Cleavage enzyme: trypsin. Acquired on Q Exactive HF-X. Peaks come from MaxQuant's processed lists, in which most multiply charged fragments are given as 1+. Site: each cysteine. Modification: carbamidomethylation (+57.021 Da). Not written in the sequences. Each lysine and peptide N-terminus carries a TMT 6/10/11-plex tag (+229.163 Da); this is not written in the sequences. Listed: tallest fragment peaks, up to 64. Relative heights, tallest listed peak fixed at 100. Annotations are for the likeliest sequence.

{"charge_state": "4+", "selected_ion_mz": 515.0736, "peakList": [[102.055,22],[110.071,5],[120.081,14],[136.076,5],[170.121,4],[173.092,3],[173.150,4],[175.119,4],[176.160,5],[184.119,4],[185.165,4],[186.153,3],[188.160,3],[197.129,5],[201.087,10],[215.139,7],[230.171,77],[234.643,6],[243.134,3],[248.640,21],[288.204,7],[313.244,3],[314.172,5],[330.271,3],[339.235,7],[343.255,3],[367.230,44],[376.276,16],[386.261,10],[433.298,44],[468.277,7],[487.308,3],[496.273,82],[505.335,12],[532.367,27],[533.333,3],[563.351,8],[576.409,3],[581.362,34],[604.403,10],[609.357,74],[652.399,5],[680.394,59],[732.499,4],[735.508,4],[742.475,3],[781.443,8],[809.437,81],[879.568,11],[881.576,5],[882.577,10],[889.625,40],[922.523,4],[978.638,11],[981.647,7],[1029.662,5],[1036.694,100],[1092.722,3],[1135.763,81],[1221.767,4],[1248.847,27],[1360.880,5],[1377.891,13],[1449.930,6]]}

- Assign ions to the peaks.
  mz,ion
376.276,y1
433.298,y2
532.367,y3
889.625,y4
1036.694,y5
1135.763,y6
1248.847,y7
1377.891,y8
367.230,b1
184.119,b1(2+)
496.273,b2
248.640,b2(2+)
609.357,b3
680.394,b4
809.437,b5
922.523,b6
339.235,a1
468.277,a2
581.362,a3
652.399,a4
781.443,a5
173.092,internal AE-28
201.087,internal AE
215.139,internal EL-28
243.134,internal EL
314.172,internal ELA
505.335,internal FK
604.403,internal VFK
102.055,imm E
110.071,imm H
120.081,imm F
230.171,whole tag

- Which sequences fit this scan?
  1) HELAEIVFKVGK (99%)

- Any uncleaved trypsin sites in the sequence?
  Yes, 1; the enzyme did not cut after K9.

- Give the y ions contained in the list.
  y1, y2, y3, y4, y5, y6, y7 and y8.

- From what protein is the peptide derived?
  Small ribosomal subunit protein uS17m (MRPS17, Q9Y2R5), residues 79 to 90.